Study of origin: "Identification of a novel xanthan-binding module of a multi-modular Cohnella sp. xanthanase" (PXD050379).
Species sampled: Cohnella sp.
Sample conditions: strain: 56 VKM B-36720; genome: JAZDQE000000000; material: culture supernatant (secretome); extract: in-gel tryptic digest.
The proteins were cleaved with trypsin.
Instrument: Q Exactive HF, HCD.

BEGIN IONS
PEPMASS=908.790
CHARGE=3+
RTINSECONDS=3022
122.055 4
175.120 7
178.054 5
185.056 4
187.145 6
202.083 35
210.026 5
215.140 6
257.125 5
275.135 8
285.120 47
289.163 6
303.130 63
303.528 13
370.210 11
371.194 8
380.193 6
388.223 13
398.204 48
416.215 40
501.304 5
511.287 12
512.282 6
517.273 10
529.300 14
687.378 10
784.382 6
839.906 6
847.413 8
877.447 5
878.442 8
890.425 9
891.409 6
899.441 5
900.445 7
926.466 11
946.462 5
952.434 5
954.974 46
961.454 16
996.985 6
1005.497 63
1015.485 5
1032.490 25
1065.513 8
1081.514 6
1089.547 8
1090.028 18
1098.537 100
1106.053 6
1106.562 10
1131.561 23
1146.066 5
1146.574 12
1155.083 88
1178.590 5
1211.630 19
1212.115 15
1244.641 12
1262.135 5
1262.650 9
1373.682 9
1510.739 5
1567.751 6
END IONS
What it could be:
  SNTIIWTGGVQGHEIVANC[Carbamidomethyl]GIEVNR: 0.99
Matched intensity: 82% | Backbone bonds with an ion: 19 of 24 | Protein: NAD(P)/FAD-dependent oxidoreductase (KB449_34315, A0ABT6TT95) | Precursor neutral mass: 2723.348 Da | Residues whose order the peaks leave open: S1-N2, G9-Q11, G20-I21, E22-V23
Peak annotations:
175.120	y1
185.056	b2-17
187.145	internal TI-28
202.083	b2
215.140	internal TI
275.135	a3
285.120	b3-18
289.163	y2
303.130	b3
380.193	internal HEI
398.204	b4-18
416.215	b4
501.304	a5
511.287	b5-18
517.273	y4
529.300	b5
687.378	y6
784.382	y14(2+)
839.906	y15-17(2+)
847.413	y7
926.466	y17(2+)
946.462	y18-17(2+)
954.974	y18(2+)
961.454	y8
996.985	y19-17(2+)
1005.497	y19(2+)
1032.490	y9
1089.547	y20-18(2+)
1090.028	y20-17(2+)
1098.537	y20(2+)
1131.561	y10
1146.066	y21-18(2+)
1146.574	y21-17(2+)
1155.083	y21(2+)
1211.630	y22(2+)
1244.641	y11
1262.135	y23(2+)
1373.682	y12
1510.739	y13
1567.751	y14